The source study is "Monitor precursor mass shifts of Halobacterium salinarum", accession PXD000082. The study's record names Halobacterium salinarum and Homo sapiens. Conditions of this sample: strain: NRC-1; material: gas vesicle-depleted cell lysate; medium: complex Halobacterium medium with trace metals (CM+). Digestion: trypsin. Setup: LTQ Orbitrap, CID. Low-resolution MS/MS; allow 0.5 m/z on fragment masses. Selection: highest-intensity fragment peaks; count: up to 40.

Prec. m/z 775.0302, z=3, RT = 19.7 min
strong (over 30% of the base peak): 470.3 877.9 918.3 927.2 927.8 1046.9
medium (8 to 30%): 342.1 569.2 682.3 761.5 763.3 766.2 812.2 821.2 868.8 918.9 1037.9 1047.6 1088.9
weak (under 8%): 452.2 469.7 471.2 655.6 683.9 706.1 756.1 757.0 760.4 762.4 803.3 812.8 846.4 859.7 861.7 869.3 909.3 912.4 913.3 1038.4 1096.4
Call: MVDADDHPQATETETIVPPEK
Confidence: 90%
PTMs: none
Matched intensity: 75%
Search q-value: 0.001
Peak identities: 342.1 = y6^2; 452.2 = y4-H2O; 470.3 = y4; 471.2 = y4 isotope; 569.2 = y5; 655.6 = b12^2; 682.3 = y6; 706.1 = b13^2; 761.5 = y14-H2O^2 or b14-H2O^2; 766.2 = b7-H2O; 812.2 = b15-H2O^2; 821.2 = b15^2; 868.8 = b16-H2O^2; 877.9 = b16^2; 912.4 = y8; 918.3 = b17-H2O^2; 927.2 = b17^2; 1037.9 = y19-H2O^2; 1046.9 = y19^2; 1088.9 = b20^2; 1096.4 = y20^2